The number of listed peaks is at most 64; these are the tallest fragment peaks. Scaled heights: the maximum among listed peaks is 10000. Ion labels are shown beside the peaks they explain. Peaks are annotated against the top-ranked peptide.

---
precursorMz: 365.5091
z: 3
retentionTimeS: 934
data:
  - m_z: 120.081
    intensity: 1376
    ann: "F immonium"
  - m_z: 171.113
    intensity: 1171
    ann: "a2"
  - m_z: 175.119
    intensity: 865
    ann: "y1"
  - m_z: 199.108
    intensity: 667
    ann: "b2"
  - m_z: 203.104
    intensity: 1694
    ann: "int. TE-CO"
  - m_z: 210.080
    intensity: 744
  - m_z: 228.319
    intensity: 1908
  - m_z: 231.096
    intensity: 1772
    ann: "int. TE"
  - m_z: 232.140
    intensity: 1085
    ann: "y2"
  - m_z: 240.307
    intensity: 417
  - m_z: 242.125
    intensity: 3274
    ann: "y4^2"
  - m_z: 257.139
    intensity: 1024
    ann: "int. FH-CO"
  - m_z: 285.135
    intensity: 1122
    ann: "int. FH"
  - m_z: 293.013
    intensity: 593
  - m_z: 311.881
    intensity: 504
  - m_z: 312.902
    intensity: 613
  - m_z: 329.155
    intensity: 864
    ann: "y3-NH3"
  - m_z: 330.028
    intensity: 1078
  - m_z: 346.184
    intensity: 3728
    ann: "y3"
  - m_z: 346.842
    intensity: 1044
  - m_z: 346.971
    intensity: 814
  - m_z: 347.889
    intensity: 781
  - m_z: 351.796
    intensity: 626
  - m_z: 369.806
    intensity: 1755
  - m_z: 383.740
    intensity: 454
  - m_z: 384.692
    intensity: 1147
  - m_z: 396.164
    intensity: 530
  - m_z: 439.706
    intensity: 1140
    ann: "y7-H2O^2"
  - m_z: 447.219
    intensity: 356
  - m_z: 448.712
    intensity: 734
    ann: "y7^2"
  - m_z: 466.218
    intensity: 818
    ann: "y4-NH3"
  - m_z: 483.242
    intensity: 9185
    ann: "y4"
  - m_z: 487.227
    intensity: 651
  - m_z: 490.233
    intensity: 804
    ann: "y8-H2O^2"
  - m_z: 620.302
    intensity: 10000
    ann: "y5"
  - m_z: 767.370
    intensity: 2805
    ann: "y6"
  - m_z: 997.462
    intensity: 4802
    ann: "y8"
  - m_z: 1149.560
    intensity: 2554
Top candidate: PTEFHHNGR
ID confidence: 99%
PTMs: none; Formula: C47H67N17O14; Monoisotopic mass: 1093.5053 Da; Mass error: +0.1 ppm; Share of listed intensity explained: 75%; Bonds covered: 8 of 8; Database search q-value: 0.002; Protein's organism: Kingella kingae; Observed mass: 1093.505 Da; Order not shown by the fragments: none

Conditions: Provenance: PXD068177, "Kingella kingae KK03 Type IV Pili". Sample species: Kingella kingae PYKK081. Pili sheared from plate-grown bacteria, ultracentrifuged and ammonium sulfate precipitated; PreOmics iST in-solution LysC/trypsin digestion; nano UPLC on Orbitrap Exploris 480, data-dependent acquisition; MaxQuant search. Recorded for this sample: strain: KK03; genotype: wild type; material: purified type IV pili; medium: chocolate agar. Digestion of the proteins employed trypsin. Which instrument? Orbitrap Exploris 480.